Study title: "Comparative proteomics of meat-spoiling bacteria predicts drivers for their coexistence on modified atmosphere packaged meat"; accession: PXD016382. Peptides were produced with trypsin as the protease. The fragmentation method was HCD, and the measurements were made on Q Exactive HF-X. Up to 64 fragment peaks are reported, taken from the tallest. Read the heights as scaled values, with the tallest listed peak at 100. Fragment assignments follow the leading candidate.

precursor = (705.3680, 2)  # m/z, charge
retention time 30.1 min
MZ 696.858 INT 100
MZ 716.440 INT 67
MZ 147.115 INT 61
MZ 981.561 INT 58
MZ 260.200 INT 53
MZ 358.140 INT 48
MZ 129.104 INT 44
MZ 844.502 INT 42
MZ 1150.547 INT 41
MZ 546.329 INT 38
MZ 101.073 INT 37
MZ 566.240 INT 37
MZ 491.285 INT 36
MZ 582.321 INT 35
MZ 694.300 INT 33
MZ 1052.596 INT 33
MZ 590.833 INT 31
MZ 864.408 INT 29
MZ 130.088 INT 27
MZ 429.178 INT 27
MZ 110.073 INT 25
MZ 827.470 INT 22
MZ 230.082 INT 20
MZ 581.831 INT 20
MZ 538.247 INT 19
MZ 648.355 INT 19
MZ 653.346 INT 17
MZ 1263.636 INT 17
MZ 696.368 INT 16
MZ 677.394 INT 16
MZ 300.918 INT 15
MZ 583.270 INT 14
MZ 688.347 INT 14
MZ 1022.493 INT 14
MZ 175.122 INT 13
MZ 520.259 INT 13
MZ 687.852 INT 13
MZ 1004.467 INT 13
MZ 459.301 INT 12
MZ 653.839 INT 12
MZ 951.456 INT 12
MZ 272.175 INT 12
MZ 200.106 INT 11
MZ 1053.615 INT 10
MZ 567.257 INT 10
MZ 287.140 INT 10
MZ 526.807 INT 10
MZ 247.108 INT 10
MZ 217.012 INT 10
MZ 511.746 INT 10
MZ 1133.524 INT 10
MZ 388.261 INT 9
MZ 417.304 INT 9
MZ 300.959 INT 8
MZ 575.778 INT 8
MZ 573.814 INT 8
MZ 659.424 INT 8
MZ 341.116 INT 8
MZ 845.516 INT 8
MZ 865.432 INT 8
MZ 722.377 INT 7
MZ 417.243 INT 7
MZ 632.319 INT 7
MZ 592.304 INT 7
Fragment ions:
y1 +K: 147.115
y2 +L: 260.200
y3 +Q: 388.261
y4 +A: 459.301
y5 +S: 546.329
y6 +L: 659.424
y7 +G: 716.440
y8 +Q: 844.502
y9 +H: 981.561
y9^2+: 491.285
y10 +A: 1052.596
y10^2+: 526.807
y11^2+ +Q: 590.833
y12^2+ +D: 648.355
b2 +ND: 230.082
b3 +Q: 358.140
b4 +A: 429.178
b5 +H: 566.240
b6 +Q: 694.300
b8 +GL: 864.408
b10^2+ +SA: 511.746
b11 +Q: 1150.547
b11^2+: 575.778
b12 +L: 1263.636
b12^2+: 632.319
y1-H2O: 129.104
y1-NH3: 130.088
y8-NH3: 827.470
y11-H2O^2+: 581.831
y11-NH3^2+: 582.321
b3-NH3: 341.116
b10-H2O: 1004.467
b11-NH3: 1133.524
b11-NH3^2+: 567.257
a5: 538.247
parent-H2O^2+: 696.368
parent-NH3^2+: 696.858
internal QA: 200.106
internal SAQ: 287.140
immonium Q: 101.073
immonium H: 110.073
Peptide call: NDQAHQGLSAQLK, secure, 99%
Mods: none; Formula: C58H96N20O21; Calculated monoisotopic mass: 1408.7059 Da; Bonds covered: 12 of 12; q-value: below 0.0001